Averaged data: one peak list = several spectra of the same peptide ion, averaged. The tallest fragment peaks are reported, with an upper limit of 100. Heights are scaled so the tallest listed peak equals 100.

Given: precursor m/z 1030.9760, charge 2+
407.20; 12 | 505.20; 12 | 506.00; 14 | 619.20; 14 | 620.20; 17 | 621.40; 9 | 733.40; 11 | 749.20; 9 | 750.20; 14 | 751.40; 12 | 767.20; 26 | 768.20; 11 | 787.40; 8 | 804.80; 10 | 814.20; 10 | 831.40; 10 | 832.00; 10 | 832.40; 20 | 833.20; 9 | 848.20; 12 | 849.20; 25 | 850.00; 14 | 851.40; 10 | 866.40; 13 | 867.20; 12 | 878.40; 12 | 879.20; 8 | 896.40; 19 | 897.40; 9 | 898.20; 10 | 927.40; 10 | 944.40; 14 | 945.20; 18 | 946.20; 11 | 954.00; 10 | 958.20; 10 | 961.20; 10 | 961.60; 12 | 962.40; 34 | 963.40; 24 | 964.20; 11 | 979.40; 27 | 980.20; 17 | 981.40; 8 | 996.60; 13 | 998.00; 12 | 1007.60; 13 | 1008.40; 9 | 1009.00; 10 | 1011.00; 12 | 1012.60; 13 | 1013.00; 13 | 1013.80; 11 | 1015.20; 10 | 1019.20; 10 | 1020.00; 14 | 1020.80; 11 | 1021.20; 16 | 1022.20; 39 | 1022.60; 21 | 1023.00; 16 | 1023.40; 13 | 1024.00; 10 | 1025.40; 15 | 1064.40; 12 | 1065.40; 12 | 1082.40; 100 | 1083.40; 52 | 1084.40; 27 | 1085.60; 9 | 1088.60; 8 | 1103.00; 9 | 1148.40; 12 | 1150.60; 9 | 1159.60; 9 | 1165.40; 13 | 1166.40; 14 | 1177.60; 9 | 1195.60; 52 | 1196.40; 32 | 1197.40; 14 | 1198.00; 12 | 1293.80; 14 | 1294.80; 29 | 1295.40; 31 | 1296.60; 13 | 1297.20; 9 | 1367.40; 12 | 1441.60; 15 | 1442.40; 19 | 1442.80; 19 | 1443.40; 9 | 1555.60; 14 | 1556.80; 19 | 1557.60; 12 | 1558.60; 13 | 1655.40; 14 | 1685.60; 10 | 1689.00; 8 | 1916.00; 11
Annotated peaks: [(505.20, "y4"), (896.40, "y7"), (1025.40, "y8"), (1082.40, "y9"), (1195.60, "y10"), (1555.60, "y13"), (407.20, "b3"), (506.00, "b4"), (866.40, "b7"), (979.40, "b8"), (1165.40, "b10"), (1556.80, "b13"), (1685.60, "b14"), (878.40, "y7-H2O"), (1064.40, "y9-H2O"), (848.20, "b7-H2O"), (849.20, "b7-NH3"), (962.40, "b8-NH3"), (1148.40, "b10-NH3"), (620.20, "y5 or b5"), (749.20, "b6-H2O or y6-H2O"), (750.20, "b6-NH3 or y6-NH3"), (767.20, "y6 or b6"), (1441.60, "y12 or b12"), (1022.20, "p-H2O^2+"), (897.40, "y7 isotope"), (963.40, "b8-NH3 isotope"), (1083.40, "y9 isotope"), (1196.40, "y10 isotope")]
ID: NYEVNFVIGEEFDEQTK - very high
Mods: none | Monoisotopic mass: 2059.9375 Da | Matched intensity: 43% | Bond coverage: 8 of 16

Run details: The material is from Danio rerio. The spectra were recorded with CID fragmentation. Low-resolution MS/MS; allow 0.5 m/z on fragment masses.